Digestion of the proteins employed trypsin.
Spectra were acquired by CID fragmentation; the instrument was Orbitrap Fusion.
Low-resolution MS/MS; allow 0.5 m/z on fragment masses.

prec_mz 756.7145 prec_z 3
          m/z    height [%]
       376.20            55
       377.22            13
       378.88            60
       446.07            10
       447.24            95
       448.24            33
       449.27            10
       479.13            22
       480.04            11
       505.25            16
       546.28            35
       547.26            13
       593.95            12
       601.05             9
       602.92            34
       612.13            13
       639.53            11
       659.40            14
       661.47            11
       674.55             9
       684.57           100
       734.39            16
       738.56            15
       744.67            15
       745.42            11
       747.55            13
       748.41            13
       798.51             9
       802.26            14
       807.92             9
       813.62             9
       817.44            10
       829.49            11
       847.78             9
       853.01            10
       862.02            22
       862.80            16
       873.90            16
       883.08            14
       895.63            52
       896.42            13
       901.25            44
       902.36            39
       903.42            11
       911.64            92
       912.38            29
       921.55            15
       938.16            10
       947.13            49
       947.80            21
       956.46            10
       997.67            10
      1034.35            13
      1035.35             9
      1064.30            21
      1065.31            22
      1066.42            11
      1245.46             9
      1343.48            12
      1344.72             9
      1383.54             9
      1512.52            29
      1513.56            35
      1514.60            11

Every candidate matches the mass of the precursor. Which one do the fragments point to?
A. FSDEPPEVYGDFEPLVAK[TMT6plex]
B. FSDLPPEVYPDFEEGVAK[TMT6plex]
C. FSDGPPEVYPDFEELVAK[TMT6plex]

(A)
Matched b and y ions stand at 16 for A, 7 for B and 8 for C.

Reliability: 0.99
Ions assigned: 684.57 (y10(2+)), 447.24 (y2), 911.64 (b16(2+)), 378.88 (y5(2+)), 376.20 (y1), 895.63 (y14(2+)), 947.13 (b17(2+)), 901.25 (b8), 546.28 (y3), 602.92 (y9(2+)), 448.24 (y2 13C), 1512.52 (b13), 862.02 (b15(2+)), 479.13 (b4), 1064.30 (b9), 734.39 (y11(2+)), 659.40 (y4), 802.26 (b7), 547.26 (y3 13C), 377.22 (y1 13C), 853.01 (b15-H2O(2+)), 1383.54 (b12), 798.51 (y12(2+))